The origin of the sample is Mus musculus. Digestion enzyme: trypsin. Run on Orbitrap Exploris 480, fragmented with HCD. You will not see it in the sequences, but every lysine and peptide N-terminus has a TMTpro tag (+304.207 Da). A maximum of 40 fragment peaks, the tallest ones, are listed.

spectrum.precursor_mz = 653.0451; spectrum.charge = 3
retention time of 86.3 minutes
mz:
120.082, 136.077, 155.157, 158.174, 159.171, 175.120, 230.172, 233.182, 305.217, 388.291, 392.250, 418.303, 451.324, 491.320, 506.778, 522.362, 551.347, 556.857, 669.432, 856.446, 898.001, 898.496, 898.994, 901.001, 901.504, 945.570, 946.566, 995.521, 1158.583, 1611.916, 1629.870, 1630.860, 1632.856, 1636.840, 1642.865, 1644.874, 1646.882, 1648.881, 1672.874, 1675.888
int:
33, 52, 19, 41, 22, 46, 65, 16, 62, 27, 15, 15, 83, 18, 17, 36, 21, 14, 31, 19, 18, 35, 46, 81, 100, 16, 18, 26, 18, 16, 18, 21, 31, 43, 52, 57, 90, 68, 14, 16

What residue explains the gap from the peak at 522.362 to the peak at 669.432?
Spacing 147.070 -> phenylalanine (F), residue mass 147.068.

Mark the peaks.
y1+ +K = 451.32, y2+ +A = 522.36, y3+ +F = 669.43, y6++ +RYI = 551.35, b1+ +S = 392.25, b2+ +V = 491.32, b5+ +YSD = 856.45, b6++ +R = 506.78, b6-NH3+ = 995.52, b7-NH3+ = 1158.58, imm. F = 120.08, imm. Y = 136.08, whole tag = 305.22

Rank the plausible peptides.
1. SVYSDRYIFAK (confidence 99%)

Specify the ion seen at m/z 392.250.
The peak at m/z 392.250 is b1+: the first residue (S), charge 1+.

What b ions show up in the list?
b1, b2, b5 and b6.

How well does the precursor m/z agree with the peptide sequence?
By calculation the m/z is 653.0395, which means an error of +8.6 ppm.

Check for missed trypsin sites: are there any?
1 altogether: after R6.